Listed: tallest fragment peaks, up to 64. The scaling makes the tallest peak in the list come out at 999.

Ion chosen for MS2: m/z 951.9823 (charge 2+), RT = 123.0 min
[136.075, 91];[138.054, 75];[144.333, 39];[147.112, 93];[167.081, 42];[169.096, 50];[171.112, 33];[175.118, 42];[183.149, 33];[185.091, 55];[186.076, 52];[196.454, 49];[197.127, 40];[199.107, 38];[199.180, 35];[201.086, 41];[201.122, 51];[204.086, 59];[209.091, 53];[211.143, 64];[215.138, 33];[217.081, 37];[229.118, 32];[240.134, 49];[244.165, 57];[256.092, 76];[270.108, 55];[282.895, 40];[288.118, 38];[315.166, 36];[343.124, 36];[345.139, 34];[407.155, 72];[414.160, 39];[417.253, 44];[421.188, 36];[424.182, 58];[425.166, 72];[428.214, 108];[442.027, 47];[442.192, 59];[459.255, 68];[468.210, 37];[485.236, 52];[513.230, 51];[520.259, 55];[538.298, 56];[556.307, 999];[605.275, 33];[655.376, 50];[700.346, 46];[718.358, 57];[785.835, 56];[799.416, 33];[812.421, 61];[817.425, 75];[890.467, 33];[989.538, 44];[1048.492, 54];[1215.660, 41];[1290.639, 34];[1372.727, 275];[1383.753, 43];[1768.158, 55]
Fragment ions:
y1 +K	147.11
y4 +PTN	459.26
y5 +P	556.31
y6 +V	655.38
y12	1372.73
b4	345.14
y5-H2O	538.30
b3-H2O	256.09
b5-H2O	414.16
b6-H2O	513.23
SEA-H2O internal	270.11
SEA internal	288.12
IC[Carbamidomethyl]F internal	421.19
C[Carbamidomethyl]FLV internal	520.26
PSIC[Carbamidomethyl]F internal	605.28
PSIC[Carbamidomethyl]FL internal	718.36
Rank 1: GSEASVPSIC[Carbamidomethyl]FLVPPTNK
Posterior probability: 90%
PTMs: carbamidomethylation on C10
Formula: C84H135N21O27S
Mass error: -3.0 ppm
Share of listed intensity explained: 46%
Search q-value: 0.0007
Protein's organism: Sparus aurata
Order not fixed by the main ion series: G1-A4, S5-V6, P7-L12, P15-N17

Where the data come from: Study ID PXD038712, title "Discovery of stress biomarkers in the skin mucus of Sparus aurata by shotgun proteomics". The sample is from Sparus aurata. For digestion, trypsin was used. MS/MS acquired on Q Exactive.